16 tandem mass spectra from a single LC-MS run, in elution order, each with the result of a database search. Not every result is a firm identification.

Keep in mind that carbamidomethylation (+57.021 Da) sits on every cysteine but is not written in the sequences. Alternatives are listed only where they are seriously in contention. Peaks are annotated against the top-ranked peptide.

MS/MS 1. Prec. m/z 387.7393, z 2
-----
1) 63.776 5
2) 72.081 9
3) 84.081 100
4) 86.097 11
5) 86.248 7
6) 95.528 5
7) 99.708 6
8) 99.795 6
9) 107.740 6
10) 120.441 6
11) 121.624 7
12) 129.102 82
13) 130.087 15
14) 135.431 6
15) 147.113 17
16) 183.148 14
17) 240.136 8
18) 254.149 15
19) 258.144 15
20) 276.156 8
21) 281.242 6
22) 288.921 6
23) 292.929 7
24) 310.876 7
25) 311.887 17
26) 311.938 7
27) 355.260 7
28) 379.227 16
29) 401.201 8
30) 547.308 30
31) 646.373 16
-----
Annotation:
ion	m/z
y1	147.113
y2	276.156
y5	547.308
y6	646.373
y1-18	129.102
y1-17	130.087
y2-18	258.144
precursor-17^2	379.227
int. ASLE	401.201
imm V	72.081
imm K-17	84.081
imm L/I	86.097
Likeliest peptide: KVASLEK
Est. probability: 90%
Elemental formula: C34H63N9O11; Error: -0.8 ppm; Taxon: Aspergillus brasiliensis; Stretches of unproven order: A3-L5

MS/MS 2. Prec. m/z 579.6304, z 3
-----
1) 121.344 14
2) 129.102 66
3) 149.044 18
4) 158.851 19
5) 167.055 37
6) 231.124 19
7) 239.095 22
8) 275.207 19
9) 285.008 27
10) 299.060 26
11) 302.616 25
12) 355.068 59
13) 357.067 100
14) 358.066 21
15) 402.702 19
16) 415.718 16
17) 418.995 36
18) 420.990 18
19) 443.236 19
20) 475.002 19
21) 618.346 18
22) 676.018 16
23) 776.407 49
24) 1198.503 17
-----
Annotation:
ion	m/z
y2	275.207
y5	618.346
y7	776.407
b8^2	415.718
y1-18	129.102
Likeliest peptide: AKHHGIDAMSADDLKK
Est. probability: 90%
Elemental formula: C73H121N23O24S; Error: +1.0 ppm; Taxon: Aspergillus brasiliensis; Stretches of unproven order: A1-A8, S10-A11, D12-L14

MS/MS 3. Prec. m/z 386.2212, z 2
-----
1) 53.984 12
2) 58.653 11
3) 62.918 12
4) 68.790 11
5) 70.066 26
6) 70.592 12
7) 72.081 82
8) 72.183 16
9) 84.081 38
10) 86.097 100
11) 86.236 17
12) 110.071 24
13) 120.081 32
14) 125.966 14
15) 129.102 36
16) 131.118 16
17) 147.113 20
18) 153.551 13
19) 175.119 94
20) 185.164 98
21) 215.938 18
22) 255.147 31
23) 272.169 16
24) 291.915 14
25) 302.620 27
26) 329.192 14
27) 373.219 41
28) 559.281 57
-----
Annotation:
ion	m/z
y1	175.119
y2	272.169
y3	373.219
y5	559.281
y2-17	255.147
a2	185.164
imm P	70.066
imm V	72.081
imm L/I	86.097
Likeliest peptide: VIADTPR
Est. probability: 65%

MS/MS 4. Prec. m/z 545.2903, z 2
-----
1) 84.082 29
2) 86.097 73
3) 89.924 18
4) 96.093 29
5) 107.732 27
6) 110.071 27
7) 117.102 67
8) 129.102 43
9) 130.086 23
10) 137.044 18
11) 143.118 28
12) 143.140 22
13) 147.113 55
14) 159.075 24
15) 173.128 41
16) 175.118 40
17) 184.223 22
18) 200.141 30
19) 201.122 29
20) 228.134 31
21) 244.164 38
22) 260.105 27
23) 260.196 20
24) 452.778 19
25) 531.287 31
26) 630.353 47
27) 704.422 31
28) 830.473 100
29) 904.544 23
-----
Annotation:
ion	m/z
y1	147.113
y5	531.287
y6	630.353
y8	830.473
b2	260.105
y1-18	129.102
y1-17	130.086
y2-18	200.141
y2-17	201.122
imm K-17	84.082
imm L/I	86.097
Likeliest peptide: VCSIVQGQAK
Est. probability: 85%
Elemental formula: C45H80N14O15S; Error: +1.1 ppm; Taxon: Aspergillus brasiliensis; Stretches of unproven order: V1-C2, S3-I4, Q6-A9

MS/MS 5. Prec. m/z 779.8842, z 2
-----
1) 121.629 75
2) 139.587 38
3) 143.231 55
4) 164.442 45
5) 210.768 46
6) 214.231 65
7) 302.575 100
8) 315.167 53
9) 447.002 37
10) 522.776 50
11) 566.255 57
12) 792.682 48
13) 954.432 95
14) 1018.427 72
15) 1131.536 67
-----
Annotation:
ion	m/z
y8	1018.427
y9	1131.536
y9^2	566.255
b3	315.167
Likeliest peptide: VTNLLTSNHM[+15.9949]QER
Est. probability: 35%

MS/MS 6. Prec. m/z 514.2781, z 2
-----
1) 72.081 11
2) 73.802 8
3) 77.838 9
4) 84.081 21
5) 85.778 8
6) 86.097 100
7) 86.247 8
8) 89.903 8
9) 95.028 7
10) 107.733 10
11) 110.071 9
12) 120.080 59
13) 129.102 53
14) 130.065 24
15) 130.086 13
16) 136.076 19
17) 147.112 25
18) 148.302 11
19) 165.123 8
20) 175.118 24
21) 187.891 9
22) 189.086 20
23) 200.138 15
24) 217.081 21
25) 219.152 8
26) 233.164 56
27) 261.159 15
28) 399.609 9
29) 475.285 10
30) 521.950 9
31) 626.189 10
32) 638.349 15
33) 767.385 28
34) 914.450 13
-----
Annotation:
ion	m/z
y1	147.112
y4	475.285
y5	638.349
y6	767.385
y7	914.450
b2	261.159
y1-18	129.102
y1-17	130.086
a2	233.164
int. AK	200.138
imm K-17	84.081
imm L/I	86.097
imm F	120.080
imm Y	136.076
Likeliest peptide: LFEYAKEK
Est. probability: 90%
Elemental formula: C49H74N10O14; Error: +3.0 ppm; Taxon: Aspergillus brasiliensis; Stretches of unproven order: A5-E7

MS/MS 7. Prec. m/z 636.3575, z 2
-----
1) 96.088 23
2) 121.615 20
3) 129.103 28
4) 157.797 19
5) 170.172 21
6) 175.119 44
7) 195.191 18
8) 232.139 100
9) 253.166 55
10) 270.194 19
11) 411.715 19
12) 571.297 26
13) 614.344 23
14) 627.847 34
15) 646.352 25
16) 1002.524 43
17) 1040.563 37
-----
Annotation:
ion	m/z
y1	175.119
y2	232.139
y9	1002.524
b2	270.194
b9	1040.563
y10-17^2	571.297
b2-17	253.166
precursor-17^2	627.847
Likeliest peptide: LREEAELKAGR
Est. probability: 60%

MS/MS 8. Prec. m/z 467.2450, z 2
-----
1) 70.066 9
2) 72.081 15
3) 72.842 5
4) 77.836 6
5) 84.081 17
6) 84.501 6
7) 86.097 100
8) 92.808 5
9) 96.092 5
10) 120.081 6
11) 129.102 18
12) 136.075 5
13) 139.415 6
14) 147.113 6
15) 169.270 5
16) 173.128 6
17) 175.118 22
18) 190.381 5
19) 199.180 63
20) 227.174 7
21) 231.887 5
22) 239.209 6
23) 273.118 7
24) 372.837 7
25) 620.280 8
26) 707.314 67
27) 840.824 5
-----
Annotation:
ion	m/z
y1	175.118
y5	620.280
y6	707.314
b2	227.174
a2	199.180
int. SNA	273.118
imm L/I	86.097
Likeliest peptide: LISNAMER
Est. probability: 50%

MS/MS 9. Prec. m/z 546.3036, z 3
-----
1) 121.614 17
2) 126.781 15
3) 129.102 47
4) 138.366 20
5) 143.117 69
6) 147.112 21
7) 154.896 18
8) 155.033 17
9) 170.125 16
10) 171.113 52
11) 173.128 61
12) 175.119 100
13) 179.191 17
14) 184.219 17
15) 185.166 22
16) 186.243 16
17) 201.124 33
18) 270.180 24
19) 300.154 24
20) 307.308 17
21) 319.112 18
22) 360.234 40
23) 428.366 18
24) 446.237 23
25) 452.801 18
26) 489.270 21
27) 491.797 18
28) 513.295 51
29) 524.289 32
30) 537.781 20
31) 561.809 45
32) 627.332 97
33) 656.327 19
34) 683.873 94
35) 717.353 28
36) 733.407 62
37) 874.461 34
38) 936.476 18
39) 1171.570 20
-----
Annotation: nothing assigned
Likeliest peptide: unassigned

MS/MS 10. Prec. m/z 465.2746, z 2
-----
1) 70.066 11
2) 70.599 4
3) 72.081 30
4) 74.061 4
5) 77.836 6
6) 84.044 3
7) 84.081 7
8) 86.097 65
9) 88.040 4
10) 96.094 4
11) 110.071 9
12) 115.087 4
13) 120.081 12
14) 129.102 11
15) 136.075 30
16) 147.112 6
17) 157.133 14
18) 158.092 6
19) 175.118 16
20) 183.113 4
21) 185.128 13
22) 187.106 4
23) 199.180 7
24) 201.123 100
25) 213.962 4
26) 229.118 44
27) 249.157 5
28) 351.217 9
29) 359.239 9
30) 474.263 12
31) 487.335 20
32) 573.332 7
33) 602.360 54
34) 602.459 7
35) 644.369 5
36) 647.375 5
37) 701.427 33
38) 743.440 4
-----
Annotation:
ion	m/z
y1	147.112
y4	487.335
y5	602.360
y6	701.427
y6^2	351.217
b2	229.118
y1-18	129.102
a1	88.040
a2	201.123
int. AL-28	157.133
int. AL	185.128
imm V	72.081
imm K-17	84.081
imm L/I	86.097
Likeliest peptide: DLVDALRK
Est. probability: 65%

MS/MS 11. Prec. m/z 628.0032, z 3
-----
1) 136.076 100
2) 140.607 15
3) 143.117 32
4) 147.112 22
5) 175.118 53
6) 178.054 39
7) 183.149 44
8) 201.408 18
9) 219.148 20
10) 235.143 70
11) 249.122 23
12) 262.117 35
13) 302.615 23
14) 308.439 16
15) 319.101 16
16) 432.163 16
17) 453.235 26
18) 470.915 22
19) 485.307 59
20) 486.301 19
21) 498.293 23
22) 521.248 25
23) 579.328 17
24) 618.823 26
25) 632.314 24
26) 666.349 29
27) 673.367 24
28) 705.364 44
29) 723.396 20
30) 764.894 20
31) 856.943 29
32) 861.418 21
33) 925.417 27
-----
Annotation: nothing assigned
Likeliest peptide: no reliable match

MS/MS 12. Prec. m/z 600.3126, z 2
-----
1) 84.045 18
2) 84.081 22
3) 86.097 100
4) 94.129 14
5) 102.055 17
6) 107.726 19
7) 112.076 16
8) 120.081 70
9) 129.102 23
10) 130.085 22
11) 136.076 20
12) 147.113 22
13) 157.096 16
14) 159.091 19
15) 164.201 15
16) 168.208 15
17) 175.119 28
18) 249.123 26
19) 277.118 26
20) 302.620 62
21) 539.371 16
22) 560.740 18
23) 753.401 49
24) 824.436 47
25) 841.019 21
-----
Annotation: nothing assigned
Likeliest peptide: no peptide assigned

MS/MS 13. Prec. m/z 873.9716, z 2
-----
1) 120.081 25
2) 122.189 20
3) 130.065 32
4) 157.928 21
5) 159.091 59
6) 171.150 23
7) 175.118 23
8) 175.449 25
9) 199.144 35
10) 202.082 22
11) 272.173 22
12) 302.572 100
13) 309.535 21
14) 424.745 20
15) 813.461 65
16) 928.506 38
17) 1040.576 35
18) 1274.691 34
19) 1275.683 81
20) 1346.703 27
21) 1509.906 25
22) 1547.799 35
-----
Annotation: nothing assigned
Likeliest peptide: unidentified

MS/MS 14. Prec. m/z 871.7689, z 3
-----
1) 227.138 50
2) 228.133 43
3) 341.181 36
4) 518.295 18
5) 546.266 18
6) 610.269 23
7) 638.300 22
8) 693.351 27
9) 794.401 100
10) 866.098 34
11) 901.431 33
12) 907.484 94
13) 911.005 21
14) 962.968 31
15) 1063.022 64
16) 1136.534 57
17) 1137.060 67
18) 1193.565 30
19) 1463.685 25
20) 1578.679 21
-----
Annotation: nothing assigned
Likeliest peptide: no reliable match

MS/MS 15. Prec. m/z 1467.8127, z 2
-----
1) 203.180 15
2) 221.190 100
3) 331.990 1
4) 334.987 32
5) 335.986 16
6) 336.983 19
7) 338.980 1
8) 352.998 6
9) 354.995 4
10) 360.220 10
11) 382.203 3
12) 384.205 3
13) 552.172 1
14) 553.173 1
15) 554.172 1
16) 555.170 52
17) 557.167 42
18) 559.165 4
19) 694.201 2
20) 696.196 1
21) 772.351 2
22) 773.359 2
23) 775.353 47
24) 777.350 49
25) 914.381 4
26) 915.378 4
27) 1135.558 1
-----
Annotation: nothing assigned
Likeliest peptide: unassigned

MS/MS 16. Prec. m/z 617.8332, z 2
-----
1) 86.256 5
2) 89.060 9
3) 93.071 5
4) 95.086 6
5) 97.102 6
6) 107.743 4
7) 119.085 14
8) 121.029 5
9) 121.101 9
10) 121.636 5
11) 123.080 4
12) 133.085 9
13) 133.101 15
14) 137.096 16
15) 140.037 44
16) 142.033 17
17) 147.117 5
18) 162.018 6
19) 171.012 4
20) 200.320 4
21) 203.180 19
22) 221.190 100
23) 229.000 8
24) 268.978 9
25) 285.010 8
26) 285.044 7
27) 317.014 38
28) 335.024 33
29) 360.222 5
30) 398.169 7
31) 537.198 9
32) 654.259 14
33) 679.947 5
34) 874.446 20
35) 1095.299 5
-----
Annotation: nothing assigned
Likeliest peptide: no confident match

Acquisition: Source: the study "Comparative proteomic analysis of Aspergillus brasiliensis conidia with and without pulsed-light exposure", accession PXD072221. Sampled organism(s): Aspergillus brasiliensis CBS 101740. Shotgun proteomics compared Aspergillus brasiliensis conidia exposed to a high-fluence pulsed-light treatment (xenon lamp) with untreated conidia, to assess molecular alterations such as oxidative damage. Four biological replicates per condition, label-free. Proteins were subjected to digestion with trypsin. Measured on Q Exactive HF.